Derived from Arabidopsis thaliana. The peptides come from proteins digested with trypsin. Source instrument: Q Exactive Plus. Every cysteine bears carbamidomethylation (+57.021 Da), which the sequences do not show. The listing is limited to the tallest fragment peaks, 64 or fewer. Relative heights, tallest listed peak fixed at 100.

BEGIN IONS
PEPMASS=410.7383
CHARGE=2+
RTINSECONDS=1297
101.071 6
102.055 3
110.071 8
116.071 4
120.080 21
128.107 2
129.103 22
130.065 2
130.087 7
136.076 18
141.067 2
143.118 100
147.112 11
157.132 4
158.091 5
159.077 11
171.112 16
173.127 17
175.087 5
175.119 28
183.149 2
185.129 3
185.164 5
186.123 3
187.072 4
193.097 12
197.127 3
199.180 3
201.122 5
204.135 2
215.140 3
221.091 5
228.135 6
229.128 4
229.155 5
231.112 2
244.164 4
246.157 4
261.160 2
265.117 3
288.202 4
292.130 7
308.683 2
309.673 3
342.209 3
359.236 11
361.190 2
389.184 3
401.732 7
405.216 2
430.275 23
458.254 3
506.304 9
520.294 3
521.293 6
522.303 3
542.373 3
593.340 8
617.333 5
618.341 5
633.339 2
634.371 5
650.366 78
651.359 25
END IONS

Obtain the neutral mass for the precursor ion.
With 1.00728 as the proton mass, (m/z − 1.00728) × 2 = 819.462 Da.

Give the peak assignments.
y(1) +R = 175.119, y(2) +A = 246.157, y(3) +L = 359.236, y(4) +A = 430.275, y(5) +Y = 593.340, y(6) +G = 650.366, b(2) +GI = 171.112, b(3) +G = 228.135, y(1)-NH3 = 158.091, y(2)-NH3 = 229.128, y(3)-NH3 = 342.209, y(6)-NH3 = 633.339, a(2) = 143.118, p-H2O 2+ = 401.732, int(AL-CO) = 157.132, int(AL) = 185.129, int(GY-CO) = 193.097, int(GY) = 221.091, int(GYA) = 292.130, int(IGYA) = 405.216, Imm-Y = 136.076

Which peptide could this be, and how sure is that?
{"GIGYALAR": "very high, 99%"}

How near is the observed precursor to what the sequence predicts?
The m/z calculates to 410.7374, so the error is +2.1 ppm.

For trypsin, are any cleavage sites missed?
None.